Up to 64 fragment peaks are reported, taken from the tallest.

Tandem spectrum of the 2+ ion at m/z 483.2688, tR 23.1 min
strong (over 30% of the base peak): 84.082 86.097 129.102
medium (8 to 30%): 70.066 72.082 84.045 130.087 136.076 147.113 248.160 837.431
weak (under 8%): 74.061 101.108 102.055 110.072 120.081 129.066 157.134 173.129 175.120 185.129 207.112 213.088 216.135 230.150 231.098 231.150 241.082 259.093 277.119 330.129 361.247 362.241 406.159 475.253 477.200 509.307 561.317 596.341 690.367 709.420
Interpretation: KFEEALTK (secure, 99%)
Modifications: none | Theoretical neutral mass: 964.5229 Da | Intensity explained: 76% | Protein match: Stress-induced protein sti1 (LMXM_08_1110, E9AMI1) | Order taken from the database: E4-A5
Labelled peaks: 74.061 imm. T | 84.045 imm. E-18 | 84.082 imm. K-17 | 86.097 imm. L/I | 101.108 a1 | 102.055 imm. E | 120.081 imm. F | 129.102 y1-18 | 130.087 y1-17 | 147.113 y1 | 230.150 y2-18 | 248.160 y2 | 330.129 internal EEA | 361.247 y3 | 406.159 internal FEE | 477.200 internal FEEA | 561.317 y5 | 690.367 y6 | 837.431 y7

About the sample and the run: The origin of the sample is Leishmania mexicana MHOM/GT/2001/U1103. The study defines the protein composition of the Leishmania mexicana promastigote flagellum. Promastigotes were deflagellated by calcium shock and mechanical shearing; isolated flagella and deflagellated cell bodies were each split into detergent-soluble and detergent-insoluble fractions, and the four fractions were compared by label-free spectral index quantitation (SINQ) to find proteins enriched in each. Experimental condition: run type: fraction series; time: promastigote stage; material: deflagellated cell bodies; extract: detergent-soluble (1% octylglucoside supernatant); fraction: gel slice 3. enzyme=trypsin. Instrument | Q Exactive.